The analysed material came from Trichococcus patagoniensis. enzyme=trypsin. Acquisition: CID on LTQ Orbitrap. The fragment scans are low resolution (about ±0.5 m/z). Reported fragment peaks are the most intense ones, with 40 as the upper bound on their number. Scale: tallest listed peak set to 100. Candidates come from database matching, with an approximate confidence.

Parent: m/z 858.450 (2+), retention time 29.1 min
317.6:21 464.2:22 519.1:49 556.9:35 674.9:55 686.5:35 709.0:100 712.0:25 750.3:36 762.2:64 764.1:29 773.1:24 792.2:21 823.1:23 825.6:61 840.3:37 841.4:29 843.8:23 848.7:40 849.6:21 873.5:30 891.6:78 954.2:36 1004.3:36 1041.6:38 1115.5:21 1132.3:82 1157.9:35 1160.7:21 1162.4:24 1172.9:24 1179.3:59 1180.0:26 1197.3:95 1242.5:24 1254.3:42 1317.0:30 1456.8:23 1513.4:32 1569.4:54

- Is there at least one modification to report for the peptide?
  Negative.

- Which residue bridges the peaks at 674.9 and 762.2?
  The peaks are 87.3 apart, matching serine (S) with residue mass 87.0.

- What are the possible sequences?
  GIEVGQQIESGVGSDIK (almost certain)

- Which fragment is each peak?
  m/z 519.1: y5
m/z 674.9: y7
m/z 762.2: y8
m/z 1004.3: y10
m/z 1132.3: y11
m/z 709.0: y14++
m/z 773.1: y15++
m/z 712.0: b7
m/z 954.2: b9
m/z 1197.3: b12
m/z 1254.3: b13
m/z 1569.4: b16
m/z 1242.5: y12-H2O
m/z 764.1: y15-H2O++
m/z 1179.3: b12-H2O